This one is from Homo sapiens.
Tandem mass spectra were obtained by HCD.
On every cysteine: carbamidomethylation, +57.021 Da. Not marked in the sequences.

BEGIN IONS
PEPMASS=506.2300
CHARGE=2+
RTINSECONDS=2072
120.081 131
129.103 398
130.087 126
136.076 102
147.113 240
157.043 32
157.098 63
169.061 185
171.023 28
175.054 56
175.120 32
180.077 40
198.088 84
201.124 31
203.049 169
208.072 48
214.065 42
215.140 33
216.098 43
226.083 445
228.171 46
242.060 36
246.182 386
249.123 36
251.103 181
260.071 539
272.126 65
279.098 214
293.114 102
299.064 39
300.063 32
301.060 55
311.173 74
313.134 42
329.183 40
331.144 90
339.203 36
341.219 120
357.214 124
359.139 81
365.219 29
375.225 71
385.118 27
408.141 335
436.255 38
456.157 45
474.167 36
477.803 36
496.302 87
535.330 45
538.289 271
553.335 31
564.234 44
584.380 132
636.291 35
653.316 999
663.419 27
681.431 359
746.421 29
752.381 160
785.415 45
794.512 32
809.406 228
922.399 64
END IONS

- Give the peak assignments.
  y1-H2O = 129.103, y1-NH3 = 130.087, immonium Y = 136.076, y1 = 147.113, internal GV = 157.098, a1 = 175.054, b1 = 203.049, y2-H2O = 228.171, b2-H2O = 242.060, y2 = 246.182, internal DY-CO = 251.103, b2 = 260.071, internal GVD = 272.126, internal DY = 279.098, internal YE = 293.114, a3 = 331.144, y3-H2O = 357.214, b3 = 359.139, y3 = 375.225, internal DYE = 408.141, b4-H2O = 456.157, b4 = 474.167, y4 = 538.289, y5-NH3 = 636.291, y5 = 653.316, y6 = 752.381, y7 = 809.406

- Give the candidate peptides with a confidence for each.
  [+42.0106]-CGVDYEVK, 0.99

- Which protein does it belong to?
  Beta-arrestin-1 (ARRB1, P49407), residues 140 to 147.

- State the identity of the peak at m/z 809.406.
  At m/z 809.406 the ion is y7, which denotes the last 7 residues (GVDYEVK), charge 1+.

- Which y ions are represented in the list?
  y1, y2, y3, y4, y5, y6 and y7.

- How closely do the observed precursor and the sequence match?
  Against the calculated m/z of 506.2262, the error is +7.5 ppm.